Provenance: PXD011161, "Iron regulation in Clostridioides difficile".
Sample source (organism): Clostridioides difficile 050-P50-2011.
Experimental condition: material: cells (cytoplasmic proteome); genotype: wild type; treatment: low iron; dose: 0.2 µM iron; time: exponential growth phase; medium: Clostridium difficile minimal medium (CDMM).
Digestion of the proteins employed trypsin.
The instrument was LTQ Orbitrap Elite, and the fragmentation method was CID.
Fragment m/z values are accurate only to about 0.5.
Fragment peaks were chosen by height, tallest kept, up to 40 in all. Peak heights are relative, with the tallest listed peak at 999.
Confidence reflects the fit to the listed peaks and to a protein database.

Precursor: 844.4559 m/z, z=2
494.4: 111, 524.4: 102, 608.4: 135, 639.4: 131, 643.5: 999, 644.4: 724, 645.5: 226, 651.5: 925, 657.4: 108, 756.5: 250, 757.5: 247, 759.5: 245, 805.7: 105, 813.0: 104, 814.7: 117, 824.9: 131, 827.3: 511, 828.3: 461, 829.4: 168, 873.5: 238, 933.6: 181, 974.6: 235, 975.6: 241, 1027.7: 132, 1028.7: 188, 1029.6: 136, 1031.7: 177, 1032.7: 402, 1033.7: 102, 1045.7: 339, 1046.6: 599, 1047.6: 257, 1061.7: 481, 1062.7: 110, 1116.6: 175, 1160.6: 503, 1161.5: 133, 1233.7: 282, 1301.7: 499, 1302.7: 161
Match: ASQAEGLGFAIPINTAK
Estimated confidence: highly likely, 90%
Modifications: none
Precursor mass error: +1.9 ppm
Cleavages seen: 5 of 16
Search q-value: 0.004
From protein: Serine protease, HrtA family (CD630_32840, Q180C8)
Observed mass: 1686.897 Da
Order not fixed by the main ion series: A1-L7, P12-K17
Fragment matches:
639.4	b7-18
643.5	y6
657.4	b7
756.5	y7
827.3	y8
974.6	y9
1027.7	b11-18
1028.7	b11-17
1029.6	b11-17 iso1
1031.7	y10
1045.7	b11